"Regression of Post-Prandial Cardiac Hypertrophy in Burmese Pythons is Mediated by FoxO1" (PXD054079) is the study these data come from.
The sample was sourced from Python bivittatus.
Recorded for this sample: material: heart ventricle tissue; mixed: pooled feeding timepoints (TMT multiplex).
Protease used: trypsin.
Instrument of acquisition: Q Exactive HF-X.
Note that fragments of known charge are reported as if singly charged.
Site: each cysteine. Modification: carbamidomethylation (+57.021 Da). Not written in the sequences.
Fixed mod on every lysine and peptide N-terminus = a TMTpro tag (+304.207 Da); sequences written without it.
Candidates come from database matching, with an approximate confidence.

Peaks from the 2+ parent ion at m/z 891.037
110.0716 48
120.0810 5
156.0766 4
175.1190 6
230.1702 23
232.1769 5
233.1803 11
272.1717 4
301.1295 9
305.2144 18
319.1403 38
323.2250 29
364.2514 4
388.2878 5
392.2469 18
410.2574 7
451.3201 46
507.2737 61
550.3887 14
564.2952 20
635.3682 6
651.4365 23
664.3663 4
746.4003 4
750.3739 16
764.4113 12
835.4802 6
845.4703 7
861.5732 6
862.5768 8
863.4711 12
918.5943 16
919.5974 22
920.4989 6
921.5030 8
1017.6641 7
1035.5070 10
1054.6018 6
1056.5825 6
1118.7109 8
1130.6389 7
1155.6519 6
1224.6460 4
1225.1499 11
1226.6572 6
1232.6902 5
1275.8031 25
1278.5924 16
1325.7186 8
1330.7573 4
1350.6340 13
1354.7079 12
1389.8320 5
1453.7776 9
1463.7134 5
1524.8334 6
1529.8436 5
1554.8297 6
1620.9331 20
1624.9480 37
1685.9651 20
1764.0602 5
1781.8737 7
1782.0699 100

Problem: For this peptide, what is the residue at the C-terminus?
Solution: K, that is, lysine.

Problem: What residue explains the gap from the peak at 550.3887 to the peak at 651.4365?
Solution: They sit 101.0478 apart, and that matches threonine (T) (residue mass 101.0477).

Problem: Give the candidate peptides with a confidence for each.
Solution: SDGVTVGPITVK [0.99]

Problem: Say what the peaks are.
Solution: 305.2144: cleaved tag, 364.2514: a1, 392.2469: b1, 451.3201: y1, 507.2737: b2, 550.3887: y2, 564.2952: b3, 651.4365: y3, 746.4003: b5-H2O, 764.4113: b5, 845.4703: b6-H2O, 861.5732: y5, 918.5943: y6, 920.4989: b7, 1017.6641: y7, 1118.7109: y8, 1130.6389: b9, 1330.7573: b11, 1389.8320: y11

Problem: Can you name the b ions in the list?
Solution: b1, b2, b3, b5, b7, b9 and b11.

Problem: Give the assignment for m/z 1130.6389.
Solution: Peak m/z 1130.6389 -> b9: the first 9 residues (SDGVTVGPI), charge 1+.

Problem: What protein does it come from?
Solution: Titin (TTN, A0A9F5I8Y1), residues 26836 to 26847.